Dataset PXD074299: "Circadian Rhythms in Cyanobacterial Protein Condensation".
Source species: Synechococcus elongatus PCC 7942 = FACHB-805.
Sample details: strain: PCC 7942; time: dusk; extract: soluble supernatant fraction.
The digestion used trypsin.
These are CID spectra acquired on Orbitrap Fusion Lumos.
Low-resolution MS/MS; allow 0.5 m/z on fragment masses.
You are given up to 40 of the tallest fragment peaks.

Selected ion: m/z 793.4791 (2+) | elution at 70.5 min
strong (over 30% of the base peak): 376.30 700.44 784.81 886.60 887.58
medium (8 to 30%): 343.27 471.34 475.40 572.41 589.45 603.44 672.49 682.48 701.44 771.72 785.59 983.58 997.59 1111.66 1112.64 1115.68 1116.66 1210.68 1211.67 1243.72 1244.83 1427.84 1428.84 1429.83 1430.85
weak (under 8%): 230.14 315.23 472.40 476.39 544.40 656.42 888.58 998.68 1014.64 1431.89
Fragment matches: {"y1+ +K[+229.1629]": 376.30, "y2+ +V": 475.40, "y3+ +Q": 603.44, "y5+ +PW": 886.60, "y6+ +Q": 1014.64, "y7+ +T": 1115.68, "y8+ +Q": 1243.72, "b1+ +[+229.1629]-L": 343.27, "b2+ +Q": 471.34, "b3+ +T": 572.41, "b4+ +Q": 700.44, "b6+ +PW": 983.58, "b7+ +Q": 1111.66, "b8+ +V": 1210.68, "y6-NH3+": 997.59, "b4-H2O+": 682.48, "a1+": 315.23, "a3+": 544.40, "a4+": 672.49, "prec-H2O++": 784.81, "b2+ M+1": 472.40, "y2+ M+1": 476.39, "b4+ M+1": 701.44, "y5+ M+1": 887.58, "y6-NH3+ M+1": 998.68, "b7+ M+1": 1112.64, "y7+ M+1": 1116.66, "b8+ M+1": 1211.67, "y8+ M+1": 1244.83}
Peptide candidates:
#1 [+229.1629]-LQTQPWQVK[+229.1629]: 99%
Modifications: a TMT 6/10/11-plex tag on the N-terminus and a TMT 6/10/11-plex tag on K9
Monoisotopic mass: 1584.9394 Da
Mass error: +2.7 ppm
Intensity explained: 82%
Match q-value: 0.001
Protein match: DNA topoisomerase 1 (topA, P34185)
Neutral mass: 1584.944 Da
Residues whose order the peaks leave open: P5-W6